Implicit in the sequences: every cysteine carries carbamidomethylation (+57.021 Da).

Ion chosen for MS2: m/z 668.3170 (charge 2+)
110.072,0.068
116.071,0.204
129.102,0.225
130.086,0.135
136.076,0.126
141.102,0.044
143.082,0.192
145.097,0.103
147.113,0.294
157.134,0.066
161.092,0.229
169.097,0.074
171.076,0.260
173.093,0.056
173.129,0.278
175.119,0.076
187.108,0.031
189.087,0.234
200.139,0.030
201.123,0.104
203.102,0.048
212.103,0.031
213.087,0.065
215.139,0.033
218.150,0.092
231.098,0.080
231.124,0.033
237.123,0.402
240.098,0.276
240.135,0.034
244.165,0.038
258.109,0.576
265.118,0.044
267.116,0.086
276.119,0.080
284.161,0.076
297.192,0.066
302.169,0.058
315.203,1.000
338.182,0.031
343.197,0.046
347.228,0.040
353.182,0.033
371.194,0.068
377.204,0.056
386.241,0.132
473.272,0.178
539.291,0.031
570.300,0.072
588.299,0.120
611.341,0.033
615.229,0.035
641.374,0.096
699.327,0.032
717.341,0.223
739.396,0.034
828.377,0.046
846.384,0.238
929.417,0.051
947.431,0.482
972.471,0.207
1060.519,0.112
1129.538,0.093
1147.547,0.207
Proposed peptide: STSLTEEDSAPAK, 99%
PTMs: none
Elemental formula: C54H90N14O25
Error: -0.5 ppm
Bonds covered: 11 of 12
Termini: one end was not made by the enzyme
Assigned peaks:
110.072,0.068 "unknown"
116.071,0.204 "unknown"
129.102,0.225 "y1-H2O+"
130.086,0.135 "y1-NH3+"
136.076,0.126 "unknown"
141.102,0.044 "int AP-CO"
143.082,0.192 "unknown"
145.097,0.103 "unknown"
147.113,0.294 "y1+"
157.134,0.066 "unknown"
161.092,0.229 "a2+"
169.097,0.074 "int AP"
171.076,0.260 "b2-H2O+"
173.093,0.056 "unknown"
173.129,0.278 "unknown"
175.119,0.076 "unknown"
187.108,0.031 "unknown"
189.087,0.234 "b2+"
200.139,0.030 "y2-H2O+"
201.123,0.104 "y2-NH3+"
203.102,0.048 "int TE-CO"
212.103,0.031 "unknown"
213.087,0.065 "int TE-H2O"
215.139,0.033 "int LT"
218.150,0.092 "y2+"
231.098,0.080 "int TE"
231.124,0.033 "unknown"
237.123,0.402 "unknown"
240.098,0.276 "unknown"
240.135,0.034 "int APA"
244.165,0.038 "unknown"
258.109,0.576 "b3-H2O+"
265.118,0.044 "unknown"
267.116,0.086 "unknown"
276.119,0.080 "b3+"
284.161,0.076 "int TSL-H2O"
297.192,0.066 "y3-H2O+"
302.169,0.058 "int TSL"
315.203,1.000 "y3+"
338.182,0.031 "unknown"
343.197,0.046 "unknown"
347.228,0.040 "unknown"
353.182,0.033 "unknown"
371.194,0.068 "b4-H2O+"
377.204,0.056 "unknown"
386.241,0.132 "y4+"
473.272,0.178 "y5+"
539.291,0.031 "unknown"
570.300,0.072 "unknown"
588.299,0.120 "y6+"
611.341,0.033 "unknown"
615.229,0.035 "unknown"
641.374,0.096 "unknown"
699.327,0.032 "y7-H2O+"
717.341,0.223 "y7+"
739.396,0.034 "unknown"
828.377,0.046 "y8-H2O+"
846.384,0.238 "y8+"
929.417,0.051 "y9-H2O+"
947.431,0.482 "y9+"
972.471,0.207 "unknown"
1060.519,0.112 "y10+"
1129.538,0.093 "y11-H2O+"
1147.547,0.207 "y11+"

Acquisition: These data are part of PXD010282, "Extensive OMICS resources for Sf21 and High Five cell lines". Species in the dataset: Spodoptera frugiperda and Trichoplusia ni. Conditions of this sample: strain: Sf21; material: cells; extract: tryptic peptides, high pH reversed-phase prefractionated; method: MaxQuant Andromeda peak list, HCD FTMS. Peptides were generated by digestion with trypsin. Note that fragments of known charge are reported as if singly charged.